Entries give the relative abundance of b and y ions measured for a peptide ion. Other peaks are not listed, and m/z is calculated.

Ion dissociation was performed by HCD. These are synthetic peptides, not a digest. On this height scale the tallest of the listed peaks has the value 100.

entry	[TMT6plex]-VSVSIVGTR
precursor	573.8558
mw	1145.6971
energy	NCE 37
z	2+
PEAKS
> ion at 175.12, 68 = y1
> ion at 276.17, 5 = y2
> ion at 329.24, 50 = b1
> ion at 333.19, 11 = y3
> ion at 416.27, 26 = b2
> ion at 432.26, 10 = y4
> ion at 515.34, 24 = b3
> ion at 545.34, 7 = y5
> ion at 602.37, 89 = b4
> ion at 632.37, 23 = y6
> ion at 715.46, 78 = b5
> ion at 731.44, 17 = y7
> ion at 814.52, 38 = b6
> ion at 818.47, 100 = y8
> ion at 871.55, 27 = b7
> ion at 972.59, 19 = b8
$$$$

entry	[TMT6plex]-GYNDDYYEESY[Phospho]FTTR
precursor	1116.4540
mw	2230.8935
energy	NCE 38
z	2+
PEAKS
> ion at 175.12, 51 = y1
> ion at 276.17, 19 = y2
> ion at 287.19, 36 = b1
> ion at 377.21, 13 = y3
> ion at 450.26, 23 = b2
> ion at 524.28, 11 = y4
> ion at 564.30, 18 = b3
> ion at 679.32, 51 = b4
> ion at 767.31, 5 = y5
> ion at 794.35, 100 = b5
> ion at 854.34, 23 = y6
> ion at 957.42, 45 = b6
> ion at 983.39, 6 = y7
> ion at 1112.43, 5 = y8
> ion at 1120.48, 22 = b7
> ion at 1249.52, 20 = b8
> ion at 1275.49, 11 = y9
> ion at 1378.56, 12 = b9
> ion at 1438.56, 23 = y10
> ion at 1465.60, 6 = b10
> ion at 1553.58, 14 = y11
> ion at 1668.61, 3 = y12
$$$$

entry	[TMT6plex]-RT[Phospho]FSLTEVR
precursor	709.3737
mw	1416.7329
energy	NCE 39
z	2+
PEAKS
> ion at 175.12, 55 = y1
> ion at 274.19, 100 = y2
> ion at 386.27, 15 = b1
> ion at 403.23, 3 = y3
> ion at 504.28, 3 = y4
> ion at 617.36, 7 = y5
> ion at 704.39, 9 = y6
> ion at 851.46, 18 = y7
$$$$

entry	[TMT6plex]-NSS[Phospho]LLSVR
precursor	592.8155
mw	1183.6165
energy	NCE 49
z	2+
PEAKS
> ion at 175.12, 100 = y1
> ion at 274.19, 14 = y2
> ion at 344.21, 31 = b1
> ion at 361.22, 14 = y3
> ion at 431.25, 13 = b2
> ion at 474.30, 8 = y4
> ion at 587.39, 5 = y5
$$$$

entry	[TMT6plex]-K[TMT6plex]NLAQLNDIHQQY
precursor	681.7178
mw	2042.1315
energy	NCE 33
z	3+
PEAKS
> ion at 182.08, 5 = y1
> ion at 294.22, 2 = b1²⁺
> ion at 310.14, 2 = y2
> ion at 351.24, 2 = b2²⁺
> ion at 407.78, 6 = b3²⁺
> ion at 438.20, 3 = y3
> ion at 443.30, 8 = b4²⁺
> ion at 507.33, 13 = b5²⁺
> ion at 563.87, 7 = b6²⁺
> ion at 575.26, 5 = y4
> ion at 587.43, 1 = b1
> ion at 620.89, 6 = b7²⁺
> ion at 678.41, 100 = b8²⁺
> ion at 688.34, 3 = y5
> ion at 734.95, 28 = b9²⁺
> ion at 803.48, 7 = b10²⁺
> ion at 867.51, 2 = b11²⁺
> ion at 885.59, 1 = b4
> ion at 1355.80, 2 = b8
> ion at 1468.89, 1 = b9
$$$$

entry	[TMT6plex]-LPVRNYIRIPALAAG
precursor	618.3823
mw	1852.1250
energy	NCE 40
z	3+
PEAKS
> ion at 147.08, 45 = y2
> ion at 218.11, 7 = y3
> ion at 343.25, 100 = b1
> ion at 348.24, 21 = b4²⁺
> ion at 405.26, 11 = b5²⁺
> ion at 440.31, 5 = b2
> ion at 486.80, 16 = b6²⁺
> ion at 539.38, 16 = b3
> ion at 543.34, 9 = b7²⁺
> ion at 612.37, 9 = y7
> ion at 621.39, 19 = b8²⁺
> ion at 726.46, 8 = b10²⁺
> ion at 755.95, 28 = y14²⁺
> ion at 761.97, 21 = b11²⁺
> ion at 768.47, 4 = y8
> ion at 809.52, 4 = b5
> ion at 818.52, 15 = b12²⁺
> ion at 854.04, 7 = b13²⁺
> ion at 881.56, 6 = y9
> ion at 1044.62, 7 = y10
> ion at 1085.67, 2 = b7
> ion at 1158.66, 12 = y11
$$$$

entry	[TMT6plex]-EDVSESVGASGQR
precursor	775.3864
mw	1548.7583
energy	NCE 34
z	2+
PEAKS
> ion at 175.12, 34 = y1
> ion at 303.18, 2 = y2
> ion at 359.21, 29 = b1
> ion at 360.20, 5 = y3
> ion at 447.23, 6 = y4
> ion at 474.24, 100 = b2
> ion at 518.27, 3 = y5
> ion at 573.31, 22 = b3
> ion at 575.29, 15 = y6
> ion at 660.34, 12 = b4
> ion at 674.36, 8 = y7
> ion at 789.38, 31 = b5
> ion at 876.41, 26 = b6
> ion at 890.43, 9 = y9
> ion at 975.48, 15 = b7
> ion at 977.46, 29 = y10
> ion at 1032.50, 16 = b8
> ion at 1076.53, 49 = y11
> ion at 1103.54, 17 = b9
> ion at 1190.57, 8 = b10
> ion at 1191.56, 24 = y12
> ion at 1247.60, 4 = b11
> ion at 1375.65, 10 = b12
$$$$